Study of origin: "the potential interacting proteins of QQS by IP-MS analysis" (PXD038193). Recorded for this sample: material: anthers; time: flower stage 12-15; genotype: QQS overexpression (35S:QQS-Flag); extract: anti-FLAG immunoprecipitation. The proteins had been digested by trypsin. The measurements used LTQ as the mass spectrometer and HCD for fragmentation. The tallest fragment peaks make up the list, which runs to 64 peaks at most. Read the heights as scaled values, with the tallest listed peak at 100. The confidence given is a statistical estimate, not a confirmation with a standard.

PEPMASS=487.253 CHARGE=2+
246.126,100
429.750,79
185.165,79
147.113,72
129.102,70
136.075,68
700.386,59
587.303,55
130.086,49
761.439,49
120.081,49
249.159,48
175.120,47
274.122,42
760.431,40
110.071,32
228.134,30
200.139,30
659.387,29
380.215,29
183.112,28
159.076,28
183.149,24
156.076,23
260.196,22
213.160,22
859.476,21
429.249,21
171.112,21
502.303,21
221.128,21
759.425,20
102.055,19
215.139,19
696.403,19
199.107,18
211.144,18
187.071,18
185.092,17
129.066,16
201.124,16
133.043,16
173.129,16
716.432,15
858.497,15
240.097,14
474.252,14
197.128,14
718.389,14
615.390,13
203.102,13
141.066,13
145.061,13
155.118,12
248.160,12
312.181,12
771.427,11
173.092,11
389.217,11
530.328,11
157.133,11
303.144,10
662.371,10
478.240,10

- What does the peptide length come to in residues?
  The peptide has 7 residues.

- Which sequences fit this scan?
  C[Carbamidomethyl]LIFQHR (highly likely)

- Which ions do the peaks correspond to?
  110.071 -> H immonium, 120.081 -> F immonium, 133.043 -> a_1, 175.120 -> y_1, 246.126 -> a_2, 274.122 -> b_2, 312.181 -> y_2, 389.217 -> int IFQ, 502.303 -> int LIFQ, 587.303 -> y_4, 700.386 -> y_5